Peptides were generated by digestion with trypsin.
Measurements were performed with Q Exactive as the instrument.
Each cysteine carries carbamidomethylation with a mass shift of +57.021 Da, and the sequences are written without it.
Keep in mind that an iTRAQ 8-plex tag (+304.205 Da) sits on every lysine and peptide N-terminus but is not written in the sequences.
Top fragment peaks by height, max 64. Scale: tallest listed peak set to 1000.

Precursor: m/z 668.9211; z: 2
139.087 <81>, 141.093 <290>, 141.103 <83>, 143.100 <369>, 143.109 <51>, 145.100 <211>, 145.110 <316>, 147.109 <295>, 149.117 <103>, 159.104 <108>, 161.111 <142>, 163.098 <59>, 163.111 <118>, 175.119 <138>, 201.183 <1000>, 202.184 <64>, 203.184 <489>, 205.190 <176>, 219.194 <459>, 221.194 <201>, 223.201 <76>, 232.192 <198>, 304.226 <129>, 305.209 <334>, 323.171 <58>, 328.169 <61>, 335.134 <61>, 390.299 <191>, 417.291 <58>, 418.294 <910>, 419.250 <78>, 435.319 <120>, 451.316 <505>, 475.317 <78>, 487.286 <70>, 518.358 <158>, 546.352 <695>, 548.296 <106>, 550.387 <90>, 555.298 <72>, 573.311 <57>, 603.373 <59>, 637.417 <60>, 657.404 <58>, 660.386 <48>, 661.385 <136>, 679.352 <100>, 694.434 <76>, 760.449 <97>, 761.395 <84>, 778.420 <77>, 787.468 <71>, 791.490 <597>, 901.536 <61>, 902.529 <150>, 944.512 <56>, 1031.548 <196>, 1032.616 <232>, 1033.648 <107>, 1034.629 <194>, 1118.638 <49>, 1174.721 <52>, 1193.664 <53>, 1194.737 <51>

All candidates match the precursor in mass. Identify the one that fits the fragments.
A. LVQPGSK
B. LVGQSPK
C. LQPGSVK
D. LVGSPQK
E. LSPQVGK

LQPGSVK, option C. In terms of matched b and y ions, the counts are 2 for A, 2 for B, 8 for C, 2 for D and 2 for E.

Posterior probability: 99%
Fragment matches: 305.209 -> whole tag, 390.299 -> a1+, 418.294 -> b1+, 451.316 -> y1+, 518.358 -> a2+, 546.352 -> b2+, 550.387 -> y2+, 637.417 -> y3+, 694.434 -> y4+, 787.468 -> b5+, 791.490 -> y5+, 901.536 -> y6-H2O+, 902.529 -> y6-NH3+